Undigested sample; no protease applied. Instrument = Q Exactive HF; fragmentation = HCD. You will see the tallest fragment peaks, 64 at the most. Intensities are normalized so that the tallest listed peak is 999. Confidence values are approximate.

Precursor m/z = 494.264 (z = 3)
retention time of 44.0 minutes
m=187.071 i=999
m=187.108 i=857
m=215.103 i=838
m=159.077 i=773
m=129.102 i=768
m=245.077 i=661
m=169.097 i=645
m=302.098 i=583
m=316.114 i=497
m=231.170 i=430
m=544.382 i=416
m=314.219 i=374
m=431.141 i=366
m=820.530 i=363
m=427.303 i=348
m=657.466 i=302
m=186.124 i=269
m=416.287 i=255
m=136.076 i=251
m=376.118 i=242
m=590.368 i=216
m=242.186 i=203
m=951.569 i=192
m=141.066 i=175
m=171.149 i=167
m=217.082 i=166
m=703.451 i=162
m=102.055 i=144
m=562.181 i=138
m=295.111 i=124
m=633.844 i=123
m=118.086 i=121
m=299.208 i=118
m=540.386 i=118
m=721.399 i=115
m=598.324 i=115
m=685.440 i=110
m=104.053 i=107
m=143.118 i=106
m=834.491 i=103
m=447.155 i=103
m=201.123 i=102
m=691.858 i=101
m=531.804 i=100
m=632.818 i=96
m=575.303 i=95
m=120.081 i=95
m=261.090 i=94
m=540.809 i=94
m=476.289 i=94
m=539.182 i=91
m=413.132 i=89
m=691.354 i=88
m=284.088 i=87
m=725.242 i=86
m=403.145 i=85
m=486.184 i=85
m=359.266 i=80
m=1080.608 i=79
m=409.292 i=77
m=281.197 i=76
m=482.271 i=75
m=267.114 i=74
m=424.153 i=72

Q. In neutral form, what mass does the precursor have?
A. It comes to 1479.770 Da, via (m/z − 1.00728) × 3.

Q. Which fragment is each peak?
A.
118.086,y1+
231.170,y2+
359.266,y3+
416.287,y4+
544.382,y5+
657.466,y6+
820.530,y7+
951.569,y8+
476.289,y8++
1080.608,y9+
540.809,y9++
598.324,y10++
633.844,y11++
691.354,y12++
215.103,b2+
531.804,y9-H2O++
187.108,a2+
299.208,internal LKG
302.098,internal DAD
314.219,internal KGK
316.114,internal ADE
376.118,internal DEM
424.153,internal EMY
427.303,internal LKGK
431.141,internal DADE
447.155,internal ADEM
539.182,internal DEMY
102.055,imm. E
104.053,imm. M
136.076,imm. Y
691.858,y12++ 13C

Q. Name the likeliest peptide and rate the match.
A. VDADEMYLKGKLV [confident]

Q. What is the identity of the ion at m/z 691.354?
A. That's y12++ at m/z 691.354, in other words the last 12 residues (DADEMYLKGKLV), charge 2+.

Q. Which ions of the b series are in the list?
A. b2.

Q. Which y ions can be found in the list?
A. y1, y2, y3, y4, y5, y6, y7, y8, y9, y10, y11 and y12.

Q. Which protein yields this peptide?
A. Fast skeletal muscle myosin heavy chain isoform 2 (G0YU49), residues 41 to 53; the same sequence is also encoded elsewhere (other genes: 4).